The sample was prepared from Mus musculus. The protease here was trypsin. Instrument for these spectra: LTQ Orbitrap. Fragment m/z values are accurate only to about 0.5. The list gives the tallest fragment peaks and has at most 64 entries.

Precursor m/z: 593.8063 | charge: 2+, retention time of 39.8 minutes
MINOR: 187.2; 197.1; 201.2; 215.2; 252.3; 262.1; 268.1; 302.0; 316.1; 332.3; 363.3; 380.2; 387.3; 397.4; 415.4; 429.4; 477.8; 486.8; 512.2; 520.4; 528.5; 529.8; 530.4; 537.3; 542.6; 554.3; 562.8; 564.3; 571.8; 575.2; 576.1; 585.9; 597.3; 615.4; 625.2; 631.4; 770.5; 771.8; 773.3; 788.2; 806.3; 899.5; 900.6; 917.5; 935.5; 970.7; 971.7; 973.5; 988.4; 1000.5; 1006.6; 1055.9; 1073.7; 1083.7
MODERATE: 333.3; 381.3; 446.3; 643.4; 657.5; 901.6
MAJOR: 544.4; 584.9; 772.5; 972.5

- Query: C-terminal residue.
  Arginine [R].

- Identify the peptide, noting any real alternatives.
  1. LTAEDLYEAR(+6), high

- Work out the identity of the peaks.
  252.3 is y2 +AR(+6); 381.3 is y3 +E; 544.4 is y4 +Y; 657.5 is y5 +L; 772.5 is y6 +D; 901.6 is y7 +E; 972.5 is y8 +A; 486.8 is y8^2+; 1073.7 is y9 +T; 537.3 is y9^2+; 215.2 is b2 +LT; 415.4 is b4 +AE; 530.4 is b5 +D; 643.4 is b6 +L; 935.5 is b8 +YE; 1006.6 is b9 +A; 197.1 is b2-18; 397.4 is b4-18; 512.2 is b5-18; 917.5 is b8-18; 187.2 is a2; 615.4 is a6; 584.9 is p-18^2+; 773.3 is y6 13C; 973.5 is y8 13C

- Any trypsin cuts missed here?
  No.

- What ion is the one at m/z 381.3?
  mz=381.3; ion=y3; description=the last 3 residues (EAR), charge 1+

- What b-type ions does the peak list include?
  b2, b4, b5, b6, b8 and b9.